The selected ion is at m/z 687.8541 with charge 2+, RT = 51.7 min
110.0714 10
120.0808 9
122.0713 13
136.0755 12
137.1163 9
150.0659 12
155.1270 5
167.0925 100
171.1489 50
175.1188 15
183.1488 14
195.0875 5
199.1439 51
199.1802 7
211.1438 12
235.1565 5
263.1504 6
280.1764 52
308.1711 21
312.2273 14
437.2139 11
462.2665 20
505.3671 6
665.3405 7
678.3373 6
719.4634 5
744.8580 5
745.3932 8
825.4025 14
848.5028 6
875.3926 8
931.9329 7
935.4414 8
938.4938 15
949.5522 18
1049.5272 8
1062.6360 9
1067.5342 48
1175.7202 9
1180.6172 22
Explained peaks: {"y1 +R": 175.1188, "y4 +LSS": 462.2665, "y6 +TD": 678.3373, "y7 +F": 825.4025, "y8 +I": 938.4938, "y9 +E": 1067.5342, "y10 +I": 1180.6172, "b2 +H[+57.0215]I": 308.1711, "b3 +E": 437.2139, "y9-H2O": 1049.5272, "a1": 167.0925, "a2": 280.1764, "imm H": 110.0714, "imm F": 120.0808}
First choice: H[+57.0215]IEIFTDLSSR
Match probability: 65%
Not ruled out: [+57.0215]-HIEIFTDLSSR, probability 20%
The peaks do not settle the modification site.
Protein: X-ray repair cross-complementing protein 5 (XRCC5, P13010) | Species: Homo sapiens

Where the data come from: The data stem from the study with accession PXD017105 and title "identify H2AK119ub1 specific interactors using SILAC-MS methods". The specimen is from Homo sapiens. Sample conditions: strain: HEK293T; material: nuclear extract pull-down; extract: mononucleosome pull-down, in-gel digest; bait: H2AK119ub1 mononucleosome and unmodified H2A mononucleosome mixed. Peptides were produced with trypsin as the protease. Note that the data were acquired on Q Exactive with HCD fragmentation.